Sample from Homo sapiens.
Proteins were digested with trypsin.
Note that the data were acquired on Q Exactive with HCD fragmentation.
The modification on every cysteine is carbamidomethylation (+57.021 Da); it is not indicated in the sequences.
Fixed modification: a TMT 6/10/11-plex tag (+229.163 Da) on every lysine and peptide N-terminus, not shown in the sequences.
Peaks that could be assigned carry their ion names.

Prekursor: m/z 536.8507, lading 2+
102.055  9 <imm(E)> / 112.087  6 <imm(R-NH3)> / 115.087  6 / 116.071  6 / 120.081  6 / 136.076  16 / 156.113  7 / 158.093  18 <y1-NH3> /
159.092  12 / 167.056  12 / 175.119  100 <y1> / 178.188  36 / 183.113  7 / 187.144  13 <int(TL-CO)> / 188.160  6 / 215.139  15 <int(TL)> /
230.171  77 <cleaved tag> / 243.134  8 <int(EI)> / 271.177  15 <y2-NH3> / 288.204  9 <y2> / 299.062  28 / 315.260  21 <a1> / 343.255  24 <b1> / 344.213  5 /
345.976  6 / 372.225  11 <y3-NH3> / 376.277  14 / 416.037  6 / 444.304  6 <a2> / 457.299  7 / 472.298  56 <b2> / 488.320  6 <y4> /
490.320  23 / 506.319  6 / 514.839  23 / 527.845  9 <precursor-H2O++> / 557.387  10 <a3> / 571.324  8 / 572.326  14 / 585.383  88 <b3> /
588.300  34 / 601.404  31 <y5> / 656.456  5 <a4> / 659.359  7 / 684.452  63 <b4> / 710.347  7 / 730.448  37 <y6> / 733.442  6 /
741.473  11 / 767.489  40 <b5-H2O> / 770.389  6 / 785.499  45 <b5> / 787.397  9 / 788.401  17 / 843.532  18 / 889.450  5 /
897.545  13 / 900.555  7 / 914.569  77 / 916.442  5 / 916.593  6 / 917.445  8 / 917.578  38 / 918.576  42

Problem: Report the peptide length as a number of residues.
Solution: Residues: 7.

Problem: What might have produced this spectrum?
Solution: IEIVTLR (0.99)

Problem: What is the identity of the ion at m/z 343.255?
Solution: m/z 343.255 = b1; the first residue (I), charge 1+.

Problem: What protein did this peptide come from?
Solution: Rab GTPase-binding effector protein 2 (RABEP2, Q9H5N1), residues 444 to 450.

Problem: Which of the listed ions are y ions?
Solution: y1, y2, y4, y5 and y6.